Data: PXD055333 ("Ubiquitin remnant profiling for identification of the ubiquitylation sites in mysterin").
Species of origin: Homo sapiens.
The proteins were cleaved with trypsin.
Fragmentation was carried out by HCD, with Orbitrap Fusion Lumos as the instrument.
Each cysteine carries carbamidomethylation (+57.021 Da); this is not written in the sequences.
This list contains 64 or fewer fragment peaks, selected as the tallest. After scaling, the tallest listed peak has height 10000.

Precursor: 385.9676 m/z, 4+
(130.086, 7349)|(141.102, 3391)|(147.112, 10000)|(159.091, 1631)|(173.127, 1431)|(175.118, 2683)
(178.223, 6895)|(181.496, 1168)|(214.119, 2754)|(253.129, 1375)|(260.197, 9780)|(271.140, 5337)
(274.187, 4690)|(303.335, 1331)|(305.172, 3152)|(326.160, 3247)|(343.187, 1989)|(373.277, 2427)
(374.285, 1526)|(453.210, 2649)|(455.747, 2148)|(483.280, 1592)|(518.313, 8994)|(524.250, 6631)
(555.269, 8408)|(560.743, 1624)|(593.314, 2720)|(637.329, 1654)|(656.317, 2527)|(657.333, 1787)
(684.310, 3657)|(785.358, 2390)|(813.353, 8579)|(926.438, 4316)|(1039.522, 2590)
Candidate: LK[GG]WRPDEEILK (prob. 99%)
Molecular formula: C70H113N19O20 | Error: +0.2 ppm | Explained intensity: 35% | From protein: RNA-binding protein RO60 (RO60, P10155) | Protein positions: 341-351 | Neutral mass: 1539.841 Da | Order not fixed by the main ion series: L1-K2, W3-D6
Peak annotations:
y1: 147.112
y2: 260.197
y3: 373.277
y9^2: 593.314
b6^2: 455.747
b7: 1039.522
y1-NH3: 130.086
WRPD internal: 555.269
W immonium: 159.091